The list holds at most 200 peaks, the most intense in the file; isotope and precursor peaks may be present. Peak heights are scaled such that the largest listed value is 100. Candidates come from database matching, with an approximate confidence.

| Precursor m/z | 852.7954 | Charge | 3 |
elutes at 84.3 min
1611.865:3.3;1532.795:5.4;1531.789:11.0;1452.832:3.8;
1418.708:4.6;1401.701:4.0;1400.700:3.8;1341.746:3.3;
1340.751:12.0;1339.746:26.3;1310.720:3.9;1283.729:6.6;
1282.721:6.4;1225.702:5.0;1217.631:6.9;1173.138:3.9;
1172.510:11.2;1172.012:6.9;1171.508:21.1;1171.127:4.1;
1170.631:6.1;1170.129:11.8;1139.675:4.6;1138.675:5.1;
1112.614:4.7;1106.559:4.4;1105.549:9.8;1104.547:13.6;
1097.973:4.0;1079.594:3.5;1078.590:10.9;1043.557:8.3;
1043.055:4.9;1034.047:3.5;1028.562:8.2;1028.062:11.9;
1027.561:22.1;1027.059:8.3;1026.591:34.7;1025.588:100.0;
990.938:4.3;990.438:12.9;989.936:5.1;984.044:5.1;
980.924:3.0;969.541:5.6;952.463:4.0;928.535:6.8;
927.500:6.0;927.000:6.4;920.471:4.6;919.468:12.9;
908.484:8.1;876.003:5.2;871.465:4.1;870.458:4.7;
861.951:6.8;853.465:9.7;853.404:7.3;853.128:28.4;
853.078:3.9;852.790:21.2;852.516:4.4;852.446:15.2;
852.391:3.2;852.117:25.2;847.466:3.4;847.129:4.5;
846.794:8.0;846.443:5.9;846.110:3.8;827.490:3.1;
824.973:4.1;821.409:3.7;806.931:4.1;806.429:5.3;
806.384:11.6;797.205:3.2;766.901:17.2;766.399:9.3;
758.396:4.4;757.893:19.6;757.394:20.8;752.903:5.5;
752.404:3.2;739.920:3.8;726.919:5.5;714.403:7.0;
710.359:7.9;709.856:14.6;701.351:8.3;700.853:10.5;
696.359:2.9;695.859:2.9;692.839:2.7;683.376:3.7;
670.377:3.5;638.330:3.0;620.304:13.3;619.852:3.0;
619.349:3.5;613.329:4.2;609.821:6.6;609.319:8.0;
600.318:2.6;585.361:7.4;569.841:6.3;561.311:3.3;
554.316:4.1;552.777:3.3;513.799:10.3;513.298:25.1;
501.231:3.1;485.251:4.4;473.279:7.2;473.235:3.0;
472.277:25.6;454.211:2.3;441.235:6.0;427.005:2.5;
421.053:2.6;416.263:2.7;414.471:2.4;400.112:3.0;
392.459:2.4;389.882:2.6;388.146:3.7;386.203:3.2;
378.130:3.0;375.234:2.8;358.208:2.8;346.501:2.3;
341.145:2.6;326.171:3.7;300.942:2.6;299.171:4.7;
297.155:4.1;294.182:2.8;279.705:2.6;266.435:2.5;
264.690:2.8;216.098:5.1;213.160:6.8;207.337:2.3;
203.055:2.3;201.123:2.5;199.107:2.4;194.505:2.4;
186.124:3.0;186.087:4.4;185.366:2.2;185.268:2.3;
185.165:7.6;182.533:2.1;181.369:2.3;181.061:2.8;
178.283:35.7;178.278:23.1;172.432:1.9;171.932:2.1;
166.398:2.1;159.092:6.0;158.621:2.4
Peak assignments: 1025.59 (y9); 1026.59 (y9 isotope); 853.13 (prec^3+ isotope); 1339.75 (y13); 472.28 (y4); 513.30 (y9^2+); 852.79 (prec^3+); 757.39 (b14-H2O^2+); 757.89 (b14-H2O^2+ isotope); 709.86 (b13^2+); 1104.55 (b9); 620.30 (b5); 919.47 (b7); 1340.75 (y13 isotope); 806.38 (b6); 1531.79 (b14); 700.85 (b13-H2O^2+); 513.80 (y9^2+ isotope); 1105.55 (b9 isotope); 853.47 (prec^3+ 2nd isotope); 766.40 (b14^2+); 701.35 (b13-H2O^2+ isotope); 1043.56 (b19^2+ isotope); 609.32 (b10^2+); 846.79 (prec-H2O^3+); 710.36 (b13^2+ isotope); 585.36 (y5); 473.28 (y4 isotope); 714.40 (y6); 1217.63 (b10); 928.54 (y8); 1283.73 (y12 isotope); 609.82 (b10^2+ isotope); 1282.72 (y12); 569.84 (y10^2+); 441.24 (int(PTLE)); 159.09 (immonium W); 726.92 (y14^2+); 1532.80 (b14 isotope); 876.00 (y17^2+); 1138.68 (y10); 1225.70 (y11); 1043.06 (b19^2+); 299.17 (int(LGQ)); 1418.71 (b13); 920.47 (b7 isotope); 1139.68 (y10 isotope); 847.13 (prec-H2O^3+ isotope); 485.25 (int(WLGQ)); 186.09 (int(GQ)); 1106.56 (b9 2nd isotope); 758.40 (b14-H2O^2+ 2nd isotope); 554.32 (int(PTLEL)); 1401.70 (b13-H2O isotope); 1400.70 (b13-H2O); 1452.83 (y14); 326.17 (int(PLD)); 670.38 (y13^2+); 1034.05 (b19-H2O^2+); 847.47 (prec-H2O^3+ 2nd isotope); 552.78 (b9^2+); 1341.75 (y13 2nd isotope); 386.20 (b3); 827.49 (y7); 358.21 (a3); 600.32 (b10-H2O^2+); 201.12 (int(SL)); 199.11 (int(PT))
Shortlist: {"KQEAYWLGQLGGSLPTLELPLDK": "99%"}
Chemical formula: C118H186N28O35; Matched intensity: 56%; Cleavages seen: 15 of 22; From protein: Plipastatin synthase subunit B (ppsB, P39846); Location: 1231-1253; Residues whose order the peaks leave open: K1-E3, A4-Y5, G8-Q9, P20-K23

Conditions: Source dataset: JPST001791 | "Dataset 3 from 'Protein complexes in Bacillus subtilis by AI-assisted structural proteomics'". Organism(s): Bacillus subtilis subsp. subtilis str. 168. Recorded for this sample: strain: 168; material: cells, soluble proteome; treatment: in-cell crosslinking with DSSO; extract: crosslinked peptides enriched by cation exchange and size exclusion chromatography. The proteins underwent trypsin digestion. Measurements were performed with Orbitrap Fusion Lumos as the instrument.